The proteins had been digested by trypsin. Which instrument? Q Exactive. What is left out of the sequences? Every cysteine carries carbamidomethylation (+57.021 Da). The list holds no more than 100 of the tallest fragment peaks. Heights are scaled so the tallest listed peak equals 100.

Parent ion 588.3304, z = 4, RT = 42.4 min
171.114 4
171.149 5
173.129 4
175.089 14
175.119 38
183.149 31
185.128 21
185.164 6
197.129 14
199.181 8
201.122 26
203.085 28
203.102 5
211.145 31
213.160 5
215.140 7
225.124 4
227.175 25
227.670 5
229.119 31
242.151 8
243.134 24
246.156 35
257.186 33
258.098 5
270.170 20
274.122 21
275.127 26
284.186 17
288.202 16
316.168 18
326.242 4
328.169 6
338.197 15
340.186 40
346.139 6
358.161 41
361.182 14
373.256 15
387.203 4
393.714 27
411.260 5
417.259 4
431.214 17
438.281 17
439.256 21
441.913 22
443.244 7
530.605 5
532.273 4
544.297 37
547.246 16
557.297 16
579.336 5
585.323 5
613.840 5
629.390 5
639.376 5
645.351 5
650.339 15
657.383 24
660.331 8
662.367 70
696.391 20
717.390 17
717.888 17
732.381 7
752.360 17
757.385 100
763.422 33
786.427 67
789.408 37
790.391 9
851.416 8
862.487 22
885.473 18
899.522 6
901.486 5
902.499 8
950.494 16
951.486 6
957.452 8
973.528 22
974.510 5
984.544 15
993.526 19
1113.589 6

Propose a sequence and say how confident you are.
HHGVLLELQPLEVKPDGDVVR (90%)

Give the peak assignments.
175.119 [y(1)], 275.127 [b(2)], 326.242 [int. VLL], 340.186 [int. PLE], 373.256 [y(3)], 393.714 [b(7)++], 431.214 [b(4)], 439.256 [int. PLEV], 441.913 [y(12)+++], 443.244 [y(8)++], 544.297 [b(5)], 557.297 [y(10)++], 613.840 [y(11)++], 629.390 [a(6)], 639.376 [b(6)-H2O], 657.383 [b(6)], 660.331 [y(6)], 662.367 [y(12)++], 717.390 [y(13)-H2O++], 717.888 [y(13)-NH3++], 757.385 [y(7)], 786.427 [b(7)], 885.473 [y(8)], 984.544 [y(9)], 1113.589 [y(10)]

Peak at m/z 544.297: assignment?
The peak at m/z 544.297 belongs to b(5), i.e. the first 5 residues (HHGVL), charge 1+.

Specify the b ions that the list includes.
b2, b4, b5, b6 and b7.

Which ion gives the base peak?
The peak at m/z 757.385 comes from y(7), that is, the last 7 residues (PDGDVVR), charge 1+.

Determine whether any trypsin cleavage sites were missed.
No missed cleavages.